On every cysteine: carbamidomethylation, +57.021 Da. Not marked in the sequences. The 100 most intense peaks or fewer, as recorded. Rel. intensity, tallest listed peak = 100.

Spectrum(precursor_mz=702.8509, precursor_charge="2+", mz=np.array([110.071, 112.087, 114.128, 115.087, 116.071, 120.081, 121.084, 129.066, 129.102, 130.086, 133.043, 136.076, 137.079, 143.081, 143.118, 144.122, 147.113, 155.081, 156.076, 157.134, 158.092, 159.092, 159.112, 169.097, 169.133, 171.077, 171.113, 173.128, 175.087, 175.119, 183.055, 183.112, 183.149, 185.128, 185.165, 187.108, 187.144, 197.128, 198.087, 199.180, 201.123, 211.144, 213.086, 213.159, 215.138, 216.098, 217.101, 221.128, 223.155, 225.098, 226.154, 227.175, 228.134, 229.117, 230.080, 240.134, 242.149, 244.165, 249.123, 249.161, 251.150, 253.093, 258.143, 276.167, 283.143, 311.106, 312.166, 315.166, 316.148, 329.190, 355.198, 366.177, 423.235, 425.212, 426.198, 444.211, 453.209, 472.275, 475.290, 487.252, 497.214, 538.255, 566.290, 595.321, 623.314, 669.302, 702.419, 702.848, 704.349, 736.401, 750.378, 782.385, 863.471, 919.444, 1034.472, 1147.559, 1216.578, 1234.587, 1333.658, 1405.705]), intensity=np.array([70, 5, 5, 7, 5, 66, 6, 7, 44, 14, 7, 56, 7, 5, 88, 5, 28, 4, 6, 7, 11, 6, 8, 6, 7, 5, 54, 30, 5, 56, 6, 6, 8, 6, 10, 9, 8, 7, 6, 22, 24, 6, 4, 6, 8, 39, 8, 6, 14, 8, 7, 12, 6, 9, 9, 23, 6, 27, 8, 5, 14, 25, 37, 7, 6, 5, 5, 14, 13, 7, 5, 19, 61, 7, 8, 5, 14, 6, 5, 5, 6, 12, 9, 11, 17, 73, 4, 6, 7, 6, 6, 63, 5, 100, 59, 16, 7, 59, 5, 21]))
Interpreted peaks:
m/z 175.119: y1
m/z 276.167: y2
m/z 423.235: y3
m/z 669.302: y5
m/z 782.385: y6
m/z 919.444: y7
m/z 1034.472: y8
m/z 1147.559: y9
m/z 1234.587: y10
m/z 1333.658: y11
m/z 171.113: b2
m/z 258.143: b3
m/z 623.314: b6
m/z 736.401: b7
m/z 158.092: y1-NH3
m/z 1216.578: y10-H2O
m/z 240.134: b3-H2O
m/z 143.118: a2
m/z 595.321: a6
m/z 702.848: parent 2+
m/z 159.112: int VS-CO
m/z 169.097: int VS-H2O
m/z 173.128: int SL-CO
m/z 183.112: int SL-H2O
m/z 187.108: int VS
m/z 201.123: int SL
m/z 221.128: int FT-CO
m/z 223.155: int HI-CO
m/z 225.098: int DH-CO
m/z 229.117: int LD
m/z 249.123: int FT
m/z 251.150: int HI
m/z 253.093: int DH
m/z 316.148: int SLD
m/z 366.177: int LDH
m/z 453.209: int SLDH
m/z 497.214: int DHIM
m/z 110.071: H immonium
m/z 112.087: R-NH3 immonium
m/z 120.081: F immonium
m/z 121.084: F immonium M+1
m/z 144.122: a2 M+1
First choice: AVSLDHIMDFTR
Confidence: very strong
Theoretical neutral mass: 1403.6867 Da
Error: +0.4 ppm
Cleavages seen: 10 of 11
Neutral mass: 1403.687 Da
Order taken from the database: M8-D9

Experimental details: The study covers Spodoptera frugiperda and Trichoplusia ni. Experimental condition: strain: Sf21; material: cells; extract: tryptic peptides, high pH reversed-phase prefractionated; method: MaxQuant Andromeda peak list, HCD FTMS. Digested with trypsin. Processing: isotope clusters collapsed and converted to charge 1; other peaks left as measured.